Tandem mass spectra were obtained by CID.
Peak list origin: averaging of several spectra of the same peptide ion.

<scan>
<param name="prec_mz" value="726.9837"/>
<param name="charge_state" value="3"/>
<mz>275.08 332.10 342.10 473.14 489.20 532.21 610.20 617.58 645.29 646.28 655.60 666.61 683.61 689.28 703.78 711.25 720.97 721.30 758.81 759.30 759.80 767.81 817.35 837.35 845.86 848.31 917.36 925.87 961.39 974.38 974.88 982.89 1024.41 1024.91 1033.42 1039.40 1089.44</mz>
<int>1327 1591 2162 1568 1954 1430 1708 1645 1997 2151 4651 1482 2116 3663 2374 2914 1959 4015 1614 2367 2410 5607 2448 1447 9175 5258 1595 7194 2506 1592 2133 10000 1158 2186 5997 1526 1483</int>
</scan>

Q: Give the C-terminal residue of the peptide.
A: Y, that is, tyrosine.

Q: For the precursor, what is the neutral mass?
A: 2177.929 Da; that is (m/z − 1.00728) times 3.

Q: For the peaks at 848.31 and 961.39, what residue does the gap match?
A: Gap: 113.08 | Match: leucine or isoleucine (L/I) | Residue mass: 113.08

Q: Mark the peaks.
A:
y2: 342.10
y3: 473.14
y4: 610.20
y5: 711.25
y6: 848.31
y7: 961.39
y8: 1089.44
y10++: 646.28
y11++: 703.78
y12++: 767.81
y13++: 817.35
y14++: 845.86
y15++: 925.87
y15+++: 617.58
y16++: 982.89
y16+++: 655.60
y17++: 1033.42
y17+++: 689.28
b4: 489.20
b6: 645.29
y12-H2O++: 758.81
y12-NH3++: 759.30
y14-NH3++: 837.35
y15-NH3++: 917.36
y16-NH3++: 974.38
y17-H2O++: 1024.41
y17-NH3++: 1024.91
precursor-H2O+++: 720.97
precursor-NH3+++: 721.30
internal NC[Carbamidomethyl]: 275.08
internal NC[Carbamidomethyl]G: 332.10
y12-NH3++ 13C: 759.80
y16-NH3++ 13C: 974.88

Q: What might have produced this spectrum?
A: ITNC[Carbamidomethyl]GVQDTTQIHTHMC[Carbamidomethyl]Y (0.99)